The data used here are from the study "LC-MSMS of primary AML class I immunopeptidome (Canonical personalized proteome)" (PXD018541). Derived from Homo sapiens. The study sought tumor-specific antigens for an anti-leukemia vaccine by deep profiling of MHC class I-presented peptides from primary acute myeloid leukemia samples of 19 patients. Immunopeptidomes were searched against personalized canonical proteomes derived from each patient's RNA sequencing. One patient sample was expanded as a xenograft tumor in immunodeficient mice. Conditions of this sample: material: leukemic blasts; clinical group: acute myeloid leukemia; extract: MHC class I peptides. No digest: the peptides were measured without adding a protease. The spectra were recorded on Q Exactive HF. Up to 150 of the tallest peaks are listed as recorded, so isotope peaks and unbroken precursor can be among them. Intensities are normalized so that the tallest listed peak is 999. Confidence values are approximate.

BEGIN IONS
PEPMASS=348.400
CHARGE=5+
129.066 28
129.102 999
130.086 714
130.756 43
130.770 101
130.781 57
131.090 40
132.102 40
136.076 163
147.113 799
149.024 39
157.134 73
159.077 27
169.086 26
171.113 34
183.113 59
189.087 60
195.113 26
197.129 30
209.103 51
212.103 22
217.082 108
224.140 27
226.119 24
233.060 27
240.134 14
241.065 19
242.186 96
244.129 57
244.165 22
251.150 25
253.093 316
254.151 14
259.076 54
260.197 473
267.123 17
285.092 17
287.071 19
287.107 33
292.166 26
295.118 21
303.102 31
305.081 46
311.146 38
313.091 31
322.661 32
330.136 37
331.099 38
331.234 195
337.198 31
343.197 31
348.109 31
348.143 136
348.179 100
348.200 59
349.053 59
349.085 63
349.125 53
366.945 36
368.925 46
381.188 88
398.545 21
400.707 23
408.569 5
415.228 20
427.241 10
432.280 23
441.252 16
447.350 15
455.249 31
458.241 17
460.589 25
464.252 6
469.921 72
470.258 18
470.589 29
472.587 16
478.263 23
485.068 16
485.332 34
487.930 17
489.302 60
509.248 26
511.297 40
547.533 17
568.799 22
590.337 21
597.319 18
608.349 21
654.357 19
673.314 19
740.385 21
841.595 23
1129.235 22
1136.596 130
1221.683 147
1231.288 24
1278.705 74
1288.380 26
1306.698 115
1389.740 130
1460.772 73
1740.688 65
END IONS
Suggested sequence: HDKQYKKAHLGTALK
Confidence: confident, 99%
PTMs: none; Calculated monoisotopic mass: 1736.9686 Da; Matched intensity: 65%; Cleavages seen: 10 of 14; Protein match: Small ribosomal subunit protein uS12 (RPS23, P62266); Residues: 23-37; Observed mass: 1736.964 Da
Peaks accounted for: 147.113 -> y1; 260.197 -> y2; 331.234 -> y3; 432.280 -> y4; 489.302 -> y5; 253.093 -> b2; 381.188 -> b3; 509.248 -> b4; 400.707 -> b6 2+; 1136.596 -> b9; 568.799 -> b9 2+; 1306.698 -> b11; 469.921 -> b12 3+; 129.102 -> y1-H2O; 130.086 -> y1-NH3; 242.186 -> y2-H2O; 1389.740 -> b12-H2O; 1460.772 -> b13-H2O; 1278.705 -> a11; 159.077 -> internal-GT; 171.113 -> internal-LG; 209.103 -> internal-AH; 244.129 -> internal-DK; 251.150 -> internal-HL; 292.166 -> internal-YK; 337.198 -> internal-KAH; 343.197 -> internal-LGTA; 136.076 -> immonium Y; 470.258 -> b12 3+ isotope; 470.589 -> b12 3+ 2nd isotope